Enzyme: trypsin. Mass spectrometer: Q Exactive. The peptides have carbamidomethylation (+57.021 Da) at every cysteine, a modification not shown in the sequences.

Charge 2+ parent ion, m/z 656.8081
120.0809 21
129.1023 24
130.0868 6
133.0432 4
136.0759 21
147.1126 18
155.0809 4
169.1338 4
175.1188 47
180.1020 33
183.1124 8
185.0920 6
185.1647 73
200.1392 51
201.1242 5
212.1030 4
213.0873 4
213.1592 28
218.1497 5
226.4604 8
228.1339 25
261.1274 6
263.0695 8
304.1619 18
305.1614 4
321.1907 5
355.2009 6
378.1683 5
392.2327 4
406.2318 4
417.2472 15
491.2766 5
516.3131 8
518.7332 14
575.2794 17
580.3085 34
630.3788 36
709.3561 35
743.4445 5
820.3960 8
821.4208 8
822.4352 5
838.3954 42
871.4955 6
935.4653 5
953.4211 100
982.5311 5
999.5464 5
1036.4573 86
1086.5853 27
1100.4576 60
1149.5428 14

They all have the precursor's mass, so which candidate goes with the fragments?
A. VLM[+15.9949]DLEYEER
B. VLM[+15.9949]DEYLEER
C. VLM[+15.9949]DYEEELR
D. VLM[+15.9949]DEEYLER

Chosen: D (VLM[+15.9949]DEEYLER).

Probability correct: 0.99
Peak assignments: Y immonium = 136.0759, y1 = 175.1188, a2 = 185.1647, b2 = 213.1592, internal LM[+15.9949] = 261.1274, internal M[+15.9949]D = 263.0695, y2 = 304.1619, y3 = 417.2472, y4 = 580.3085, y5 = 709.3561, y6 = 838.3954, y7 = 953.4211, y8-CH4SO = 1036.4573, y8 = 1100.4576, y9-CH4SO = 1149.5428
Probably mixed in: NLSQQNLNALAK (2+, m/z 657.36): y1 = 147.1126, y2 = 218.1497, b2 = 228.1339, y5 = 516.3131, y7 = 743.4445, y8 = 871.4955, y10 = 1086.5853